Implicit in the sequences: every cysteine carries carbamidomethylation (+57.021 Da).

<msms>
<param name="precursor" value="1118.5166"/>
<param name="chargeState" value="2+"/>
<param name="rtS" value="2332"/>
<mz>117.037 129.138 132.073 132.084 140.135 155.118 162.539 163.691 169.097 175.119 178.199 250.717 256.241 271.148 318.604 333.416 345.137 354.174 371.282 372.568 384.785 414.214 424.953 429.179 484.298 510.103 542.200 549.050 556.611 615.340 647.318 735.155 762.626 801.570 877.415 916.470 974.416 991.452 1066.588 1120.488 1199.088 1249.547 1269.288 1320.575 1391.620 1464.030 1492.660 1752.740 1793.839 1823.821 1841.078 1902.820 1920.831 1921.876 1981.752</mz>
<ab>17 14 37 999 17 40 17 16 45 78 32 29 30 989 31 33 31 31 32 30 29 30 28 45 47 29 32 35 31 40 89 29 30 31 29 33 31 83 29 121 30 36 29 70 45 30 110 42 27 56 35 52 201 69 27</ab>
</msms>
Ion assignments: y1 (175.119), y5 (647.318), y7 (877.415), y8 (991.452), y9 (1120.488), y10 (1249.547), y11 (1320.575), y12 (1391.620), y13 (1492.660), y15 (1752.740), y17 (1920.831), b4 (484.298), b5 (615.340), b8 (916.470), y3-18 (414.214), y8-17 (974.416), y17-18 (1902.820), a1 (132.084), internal PA (169.097)
What it could be:
* (+28.03)-MK(+28.03)PAMETAAEENTEQSQER: good, 90%
Mods: dimethylation on the N-terminus and dimethylation on K2
Calculated monoisotopic mass: 2235.0147 Da
Explained intensity: 51%
Cleavages seen: 12 of 18
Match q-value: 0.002
Protein: Neuronal membrane glycoprotein M6-b (Gpm6b, P35803)
Protein positions: 1-19
Organism: Mus musculus
Order not shown by the fragments: M1-K2, P3-A4, T13-E14, Q15-E18

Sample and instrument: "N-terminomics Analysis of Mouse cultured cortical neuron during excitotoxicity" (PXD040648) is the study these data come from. Biological source: Mus musculus. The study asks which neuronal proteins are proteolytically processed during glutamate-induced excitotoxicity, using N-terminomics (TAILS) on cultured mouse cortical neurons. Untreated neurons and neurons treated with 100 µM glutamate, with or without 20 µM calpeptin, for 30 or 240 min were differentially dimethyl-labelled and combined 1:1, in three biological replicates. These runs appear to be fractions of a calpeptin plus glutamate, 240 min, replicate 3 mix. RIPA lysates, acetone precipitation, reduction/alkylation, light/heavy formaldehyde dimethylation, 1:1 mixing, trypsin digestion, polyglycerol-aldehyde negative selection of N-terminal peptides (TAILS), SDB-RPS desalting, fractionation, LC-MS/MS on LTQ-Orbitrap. Sample conditions: strain: C57BL/6; material: primary cortical neurons (embryonic, 7 days in vitro); medium: neurobasal medium with B27; extract: N-terminal peptide enrichment (TAILS); fraction: fraction 2. Protease used: trypsin. Tandem mass spectra were obtained on LTQ Orbitrap by means of HCD fragmentation.